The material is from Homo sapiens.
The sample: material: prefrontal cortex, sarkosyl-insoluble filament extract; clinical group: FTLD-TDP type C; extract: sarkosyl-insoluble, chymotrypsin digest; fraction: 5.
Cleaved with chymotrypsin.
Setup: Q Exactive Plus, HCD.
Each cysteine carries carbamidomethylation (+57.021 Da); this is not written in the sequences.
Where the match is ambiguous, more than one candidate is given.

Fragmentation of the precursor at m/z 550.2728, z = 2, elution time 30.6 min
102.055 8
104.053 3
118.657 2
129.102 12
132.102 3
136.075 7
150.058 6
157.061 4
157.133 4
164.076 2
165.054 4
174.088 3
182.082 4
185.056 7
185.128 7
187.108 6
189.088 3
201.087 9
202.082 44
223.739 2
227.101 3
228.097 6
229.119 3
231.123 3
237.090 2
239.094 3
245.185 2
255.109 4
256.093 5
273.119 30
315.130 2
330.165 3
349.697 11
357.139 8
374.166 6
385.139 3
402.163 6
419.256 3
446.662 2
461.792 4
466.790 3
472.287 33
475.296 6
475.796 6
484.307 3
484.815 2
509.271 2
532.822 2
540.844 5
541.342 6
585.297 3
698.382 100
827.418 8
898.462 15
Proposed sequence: SNAEPEPRSL
Chance of being right: 99%
PTMs: none
Molecular formula: C45H74N14O18
Theoretical neutral mass: 1098.5306 Da
Backbone bonds with an ion: 5 of 9
Neutral mass: 1098.531 Da
Order taken from the database: S1-N2, P5-E6, P7-S9
Fragment ions: y6 at 698.382; b2 at 202.082; y4 at 472.287; b3 at 273.119; y8 at 898.462; y6 2+ at 349.697; int AE at 201.087; y7 at 827.418; imm. E at 102.055; b2-NH3 at 185.056; a4 at 374.166; b4 at 402.163; b3-NH3 at 256.093; b3-H2O at 255.109; int EP at 227.101; y1 at 132.102; b4-NH3 at 385.139; a2 at 174.088; int NAE at 315.130